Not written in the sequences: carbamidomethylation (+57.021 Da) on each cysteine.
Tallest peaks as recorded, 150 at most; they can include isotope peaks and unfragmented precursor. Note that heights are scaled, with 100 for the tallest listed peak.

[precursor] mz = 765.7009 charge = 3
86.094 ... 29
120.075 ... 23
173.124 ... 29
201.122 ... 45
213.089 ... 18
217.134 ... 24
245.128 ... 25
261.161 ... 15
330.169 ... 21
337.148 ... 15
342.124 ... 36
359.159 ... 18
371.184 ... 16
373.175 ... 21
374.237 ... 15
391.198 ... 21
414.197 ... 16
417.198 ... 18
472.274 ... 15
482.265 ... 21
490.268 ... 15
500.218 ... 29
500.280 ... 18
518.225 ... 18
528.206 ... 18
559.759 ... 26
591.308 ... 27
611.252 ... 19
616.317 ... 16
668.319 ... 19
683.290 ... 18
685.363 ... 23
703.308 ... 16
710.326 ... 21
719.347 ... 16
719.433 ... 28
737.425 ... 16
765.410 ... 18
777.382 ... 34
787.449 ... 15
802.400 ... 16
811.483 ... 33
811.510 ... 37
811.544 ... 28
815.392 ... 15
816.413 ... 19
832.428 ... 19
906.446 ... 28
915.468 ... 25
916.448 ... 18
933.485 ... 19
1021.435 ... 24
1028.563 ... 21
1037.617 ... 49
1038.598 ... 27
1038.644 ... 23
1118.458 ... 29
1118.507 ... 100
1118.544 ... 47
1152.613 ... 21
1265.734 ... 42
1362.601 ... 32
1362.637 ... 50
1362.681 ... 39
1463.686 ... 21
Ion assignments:
y5+ 591.31
y6+ +W 777.38
y7+ +E 906.45
y8+ +D 1021.44
y9+ +P 1118.51
y9++ 559.76
y11+ +PF 1362.64
y12+ +T 1463.69
b2+ +SL 201.12
b5+ +ADL 500.28
b7+ +AN 685.36
b8+ +F 832.43
b9+ +T 933.49
y3-H2O+ 373.18
b5-H2O+ 482.27
b7-NH3+ 668.32
b8-NH3+ 815.39
b9-H2O+ 915.47
b9-NH3+ 916.45
internal TVE 330.17
imm(L/I) 86.09
Matches:
1. SLADLANFTPFPDEWTVEDK (confidence 0.90)
Modified residues: none; Calculated mass: 2294.0743 Da; Precursor mass error: +2.9 ppm; Explained intensity: 37%; Protein match: REST corepressor 2 (RCOR2, Q8IZ40); Protein positions: 121-140; Organism: Homo sapiens; Observed mass: 2294.081 Da

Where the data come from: Taxon: Homo sapiens. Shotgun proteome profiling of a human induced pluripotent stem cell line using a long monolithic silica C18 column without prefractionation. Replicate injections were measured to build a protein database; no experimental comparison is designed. Sample details: material: induced pluripotent stem cells; strain: 32R1-P32. Proteolytic enzyme: trypsin. Data were collected on TripleTOF 5600.